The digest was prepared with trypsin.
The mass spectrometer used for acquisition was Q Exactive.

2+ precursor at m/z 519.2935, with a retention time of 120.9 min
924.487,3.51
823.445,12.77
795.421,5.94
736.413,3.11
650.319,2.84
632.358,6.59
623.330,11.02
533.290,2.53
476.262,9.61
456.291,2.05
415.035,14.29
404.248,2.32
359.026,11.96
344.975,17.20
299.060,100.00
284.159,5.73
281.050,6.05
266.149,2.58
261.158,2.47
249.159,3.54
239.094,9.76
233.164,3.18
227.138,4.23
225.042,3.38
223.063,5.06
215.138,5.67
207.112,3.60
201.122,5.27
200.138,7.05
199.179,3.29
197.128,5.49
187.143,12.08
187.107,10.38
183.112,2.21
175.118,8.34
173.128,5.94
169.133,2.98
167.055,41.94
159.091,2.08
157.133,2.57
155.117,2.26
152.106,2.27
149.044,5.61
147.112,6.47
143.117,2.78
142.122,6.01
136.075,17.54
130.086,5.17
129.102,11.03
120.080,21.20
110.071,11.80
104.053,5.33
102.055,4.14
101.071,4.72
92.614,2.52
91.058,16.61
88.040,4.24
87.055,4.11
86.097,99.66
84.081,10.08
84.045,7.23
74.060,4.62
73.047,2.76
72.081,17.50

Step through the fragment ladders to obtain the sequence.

The precursor m/z of 519.2935 at charge 2+ translates to a neutral mass of 1036.572 Da.

y ladder from the C-terminus, baseline water + proton = 19.018:
y1 175.118: +156.100 = R
y ion 476.262: +301.144 = a gap that this step does not resolve
y ion 623.330: +147.068 = F
y ion 736.413: +113.083 = L/I
y ion 823.445: +87.032 = S
y ion 924.487: +101.042 = T
The last y ion falls 113.09 short of MH+, which corresponds to L/I

These singly charged ions give only part of the sequence: LTSLF[301.144]R. L stands for leucine or isoleucine, which have the same mass.

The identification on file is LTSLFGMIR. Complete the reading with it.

301.144: GMI, 301.146 by calculation
Total: 1036.574 Da calculated, 1036.572 Da from the precursor.

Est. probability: 99%
Peaks accounted for: 74.06: imm. T, 86.10: imm. L/I, 104.05: imm. M, 120.08: imm. F, 175.12: y1+, 187.14: a2+, 197.13: b2-H2O+, 215.14: b2+, 284.16: b3-H2O+, 476.26: y4+, 623.33: y5+, 736.41: y6+, 823.45: y7+, 924.49: y8+